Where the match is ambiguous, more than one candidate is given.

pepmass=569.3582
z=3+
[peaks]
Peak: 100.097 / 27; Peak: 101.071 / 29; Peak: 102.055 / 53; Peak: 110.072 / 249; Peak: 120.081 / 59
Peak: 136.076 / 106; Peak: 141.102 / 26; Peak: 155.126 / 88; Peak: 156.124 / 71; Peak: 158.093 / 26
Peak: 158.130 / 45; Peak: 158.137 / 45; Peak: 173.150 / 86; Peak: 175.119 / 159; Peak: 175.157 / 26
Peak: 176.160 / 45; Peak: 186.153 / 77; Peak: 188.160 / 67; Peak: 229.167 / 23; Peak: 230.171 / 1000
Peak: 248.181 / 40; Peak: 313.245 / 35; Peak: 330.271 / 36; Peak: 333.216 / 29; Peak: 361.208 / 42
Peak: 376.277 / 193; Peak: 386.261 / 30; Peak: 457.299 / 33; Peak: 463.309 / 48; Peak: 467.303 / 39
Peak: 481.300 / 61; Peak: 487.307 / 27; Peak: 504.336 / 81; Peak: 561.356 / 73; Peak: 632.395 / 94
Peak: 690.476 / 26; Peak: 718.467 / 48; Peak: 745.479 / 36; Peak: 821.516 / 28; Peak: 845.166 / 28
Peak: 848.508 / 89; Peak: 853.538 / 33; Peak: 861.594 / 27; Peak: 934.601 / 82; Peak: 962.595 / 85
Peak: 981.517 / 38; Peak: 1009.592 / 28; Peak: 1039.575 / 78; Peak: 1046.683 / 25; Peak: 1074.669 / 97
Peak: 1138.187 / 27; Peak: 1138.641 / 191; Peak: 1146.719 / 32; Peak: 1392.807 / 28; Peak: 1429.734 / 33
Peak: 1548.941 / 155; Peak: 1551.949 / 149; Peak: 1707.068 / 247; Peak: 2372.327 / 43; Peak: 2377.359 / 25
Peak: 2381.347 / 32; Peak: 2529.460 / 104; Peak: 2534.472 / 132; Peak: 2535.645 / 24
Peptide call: (+229.16)-C(+57.02)K(+229.16)TLIAGQK(+229.16) 90%
Modifications: a TMT 6/10/11-plex tag on the N-terminus, carbamidomethylation on C1, a TMT 6/10/11-plex tag on K2 and a TMT 6/10/11-plex tag on K9
Molecular formula: C67[13C]12H139N16[15N]3O19S
Monoisotopic mass: 1705.0529 Da
Precursor mass error: -0.1 ppm
Explained intensity: 36%
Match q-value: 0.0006
Measured neutral mass: 1705.053 Da
Residues whose order the peaks leave open: C1-T3
What each peak is: 376.277 (y1), 504.336 (y2), 561.356 (y3), 632.395 (y4), 745.479 (y5), 848.508 (b3), 481.300 (b4++), 1074.669 (b5), 487.307 (y2-NH3), 1046.683 (a5), 853.538 (precursor++), 101.071 (Imm-Q), 230.171 (whole tag)

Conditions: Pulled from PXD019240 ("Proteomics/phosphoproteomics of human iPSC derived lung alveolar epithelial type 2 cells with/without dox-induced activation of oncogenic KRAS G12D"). The sample is from Homo sapiens. Conditions of this sample: strain: iPSC line with NKX2-1 GFP and SFTPC tdTomato reporters; material: iPSC-derived alveolar epithelial type 2 cells; genotype: doxycycline-inducible KRAS G12D in AAVS1; extract: whole proteome; tmt mix: doxycycline vs vehicle. The proteins were cleaved with trypsin. The instrument in this experiment was Q Exactive HF-X. Fragment m/z values are singly charged equivalents where a charge could be assigned, and as recorded otherwise.